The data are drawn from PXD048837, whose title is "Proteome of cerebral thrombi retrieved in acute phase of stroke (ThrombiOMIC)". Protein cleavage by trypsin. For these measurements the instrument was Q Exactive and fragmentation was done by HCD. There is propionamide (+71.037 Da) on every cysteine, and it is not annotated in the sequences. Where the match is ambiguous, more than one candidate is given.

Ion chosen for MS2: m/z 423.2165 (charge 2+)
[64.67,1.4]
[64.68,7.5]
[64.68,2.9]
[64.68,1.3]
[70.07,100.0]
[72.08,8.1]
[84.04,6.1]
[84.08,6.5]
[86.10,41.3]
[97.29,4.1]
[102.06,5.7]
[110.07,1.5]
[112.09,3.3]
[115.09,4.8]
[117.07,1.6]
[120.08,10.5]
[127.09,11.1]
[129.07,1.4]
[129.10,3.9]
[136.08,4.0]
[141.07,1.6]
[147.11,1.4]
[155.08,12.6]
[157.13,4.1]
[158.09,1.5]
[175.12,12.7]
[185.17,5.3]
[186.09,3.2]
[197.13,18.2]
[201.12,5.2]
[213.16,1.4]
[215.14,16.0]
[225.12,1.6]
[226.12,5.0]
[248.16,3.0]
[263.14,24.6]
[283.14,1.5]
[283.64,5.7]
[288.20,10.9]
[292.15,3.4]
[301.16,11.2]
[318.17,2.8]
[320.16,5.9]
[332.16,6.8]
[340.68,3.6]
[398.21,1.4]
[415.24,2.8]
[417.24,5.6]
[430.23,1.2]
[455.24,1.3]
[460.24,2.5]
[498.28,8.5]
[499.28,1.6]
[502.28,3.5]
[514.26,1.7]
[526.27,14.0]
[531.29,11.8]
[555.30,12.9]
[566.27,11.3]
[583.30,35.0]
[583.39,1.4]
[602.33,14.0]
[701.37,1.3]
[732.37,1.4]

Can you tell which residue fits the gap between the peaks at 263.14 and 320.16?
The step is 57.02; glycine (G) has residue mass 57.02 and matches it.

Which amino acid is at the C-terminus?
Phenylalanine (F)

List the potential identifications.
GSRPQGPF, secure

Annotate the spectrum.
Imm-P = 70.07; b6 = 583.30; y2 = 263.14; b5 = 526.27; a6 = 555.30; GP internal = 155.08; b6-NH3 = 566.27; b3 = 301.16; GP-CO internal = 127.09; Imm-F = 120.08; a5 = 498.28; b7-NH3^2 = 332.16; Imm-Q-NH3 = 84.04; y3 = 320.16; b6-NH3^2 = 283.64; PQ internal = 226.12; b7^2 = 340.68; b6^2 = 292.15; Imm-R-NH3 = 112.09; QG internal = 186.09; a2 = 117.07; b6-H2O^2 = 283.14; QG-CO internal = 158.09; b4 = 398.21; y6 = 701.37

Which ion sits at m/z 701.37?
The peak at m/z 701.37 is assigned to y6, which represents the last 6 residues (RPQGPF), charge 1+.

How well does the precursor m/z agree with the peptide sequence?
-0.8 ppm, based on a calculated m/z of 423.2169.

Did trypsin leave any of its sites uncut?
No site was missed.